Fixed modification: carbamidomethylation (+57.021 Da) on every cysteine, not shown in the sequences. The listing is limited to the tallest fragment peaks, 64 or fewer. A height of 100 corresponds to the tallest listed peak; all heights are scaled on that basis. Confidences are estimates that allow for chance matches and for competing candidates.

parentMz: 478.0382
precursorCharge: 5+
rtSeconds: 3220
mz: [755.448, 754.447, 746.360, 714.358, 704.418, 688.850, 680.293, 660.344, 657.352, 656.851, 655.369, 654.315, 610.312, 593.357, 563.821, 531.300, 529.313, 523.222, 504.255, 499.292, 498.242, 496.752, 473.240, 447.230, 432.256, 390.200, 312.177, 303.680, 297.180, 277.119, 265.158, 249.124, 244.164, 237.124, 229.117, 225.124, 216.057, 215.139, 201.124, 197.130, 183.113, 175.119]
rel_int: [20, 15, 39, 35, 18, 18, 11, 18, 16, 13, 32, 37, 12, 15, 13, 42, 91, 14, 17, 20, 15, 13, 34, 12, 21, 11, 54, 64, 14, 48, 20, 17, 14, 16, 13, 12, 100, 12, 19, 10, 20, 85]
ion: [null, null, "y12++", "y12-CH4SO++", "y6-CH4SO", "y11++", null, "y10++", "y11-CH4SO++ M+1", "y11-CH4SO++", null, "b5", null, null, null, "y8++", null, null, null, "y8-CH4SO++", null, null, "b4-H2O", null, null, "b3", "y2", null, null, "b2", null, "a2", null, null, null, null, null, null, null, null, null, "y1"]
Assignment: FELTYIGADGEEHRPVM[+15.9949]IHR
Confidence in the match: fairly high
Modified residues: oxidation on M17
Monoisotopic mass: 2385.1536 Da
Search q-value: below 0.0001
Protein: Threonine--tRNA ligase (thrS, Q8DT12)
Residues: 499-518
Protein's organism: Streptococcus mutans
Precursor neutral mass: 2385.155 Da
Order not fixed by the main ion series: F1-E2, T4-Y5, I6-A8, H13-I18

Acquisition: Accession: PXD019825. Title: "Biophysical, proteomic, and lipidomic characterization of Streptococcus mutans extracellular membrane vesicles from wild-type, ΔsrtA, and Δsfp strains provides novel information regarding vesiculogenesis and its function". The sample was obtained from Streptococcus mutans serotype C. The sample: material: cytoplasmic membrane; medium: Terleckyj defined medium; genotype: wild type. Digested with trypsin. MS used: Q Exactive HF.